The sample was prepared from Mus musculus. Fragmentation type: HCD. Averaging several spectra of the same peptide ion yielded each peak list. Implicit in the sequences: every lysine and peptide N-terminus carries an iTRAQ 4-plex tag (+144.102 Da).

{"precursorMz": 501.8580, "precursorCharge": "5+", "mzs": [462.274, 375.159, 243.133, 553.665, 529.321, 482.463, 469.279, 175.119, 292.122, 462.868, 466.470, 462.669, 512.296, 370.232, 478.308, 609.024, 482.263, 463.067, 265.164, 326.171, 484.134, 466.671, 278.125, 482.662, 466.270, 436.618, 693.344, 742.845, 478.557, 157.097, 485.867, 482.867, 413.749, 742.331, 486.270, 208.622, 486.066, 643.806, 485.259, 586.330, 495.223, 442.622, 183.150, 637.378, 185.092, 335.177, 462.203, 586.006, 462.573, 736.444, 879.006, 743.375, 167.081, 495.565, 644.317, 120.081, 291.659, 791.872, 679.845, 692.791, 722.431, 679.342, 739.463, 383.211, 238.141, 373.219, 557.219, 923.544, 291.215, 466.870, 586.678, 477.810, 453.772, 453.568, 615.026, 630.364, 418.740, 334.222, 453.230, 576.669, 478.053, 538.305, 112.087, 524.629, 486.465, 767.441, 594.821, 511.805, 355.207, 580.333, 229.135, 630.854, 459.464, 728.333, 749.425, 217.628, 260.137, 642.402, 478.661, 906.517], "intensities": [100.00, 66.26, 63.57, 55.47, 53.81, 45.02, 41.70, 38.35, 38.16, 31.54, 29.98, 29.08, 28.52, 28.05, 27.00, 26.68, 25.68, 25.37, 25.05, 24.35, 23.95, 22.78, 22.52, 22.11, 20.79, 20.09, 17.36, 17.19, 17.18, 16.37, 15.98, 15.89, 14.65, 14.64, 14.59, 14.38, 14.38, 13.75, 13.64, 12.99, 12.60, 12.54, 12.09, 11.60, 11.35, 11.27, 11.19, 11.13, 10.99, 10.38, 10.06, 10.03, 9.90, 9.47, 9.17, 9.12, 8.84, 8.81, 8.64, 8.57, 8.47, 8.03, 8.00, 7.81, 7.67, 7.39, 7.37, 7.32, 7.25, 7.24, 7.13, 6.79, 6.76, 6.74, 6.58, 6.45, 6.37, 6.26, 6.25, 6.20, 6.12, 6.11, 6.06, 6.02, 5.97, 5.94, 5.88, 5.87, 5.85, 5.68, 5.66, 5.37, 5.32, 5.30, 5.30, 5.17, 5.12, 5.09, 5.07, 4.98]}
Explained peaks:
ion	m/z
y8 2+	462.274
b5-H3PO4 2+	375.159
b3-H3PO4 2+	243.133
y15 3+	553.665
y4	529.321
prec-H3PO4 5+ M+1	482.463
y1	175.119
b3 2+	292.122
y4-NH3	512.296
y6 2+	370.232
prec-H3PO4 5+	482.263
y4 2+	265.164
prec-H3PO4 5+ M+2	482.662
b11-H3PO4 2+	693.344
b11 2+ M+1	742.845
int. PS-CO	157.097
prec-H3PO4 5+ M+3	482.867
y7 2+	413.749
b11 2+	742.331
b2 2+	208.622
b10-H3PO4 2+	643.806
b3-H3PO4	485.259
b11 3+	495.223
int. PLRGNV	637.378
int. PS	185.092
b10 3+	462.203
int. PS-H2O	167.081
b11 3+ M+1	495.565
b10-H3PO4 2+ M+1	644.317
b4-H3PO4 2+	291.659
b12 2+	791.872
y6-NH3	722.431
y6	739.463
y8	923.544
int. PLRGN	538.305
imm(R-NH3)	112.087
y9 2+	511.805
int. PTR	355.207
b1	260.137
y5	642.402
y8-NH3	906.517
Best hit: DRS[Phospho]PS[Phospho]PLRGNVVPSPLPTRR
Est. probability: 99%
Other possibilities: nothing close
Theoretical neutral mass: 2504.2536 Da
Bonds covered: 12 of 19
Order not shown by the fragments: P4-S5, P6-N10, P17-R19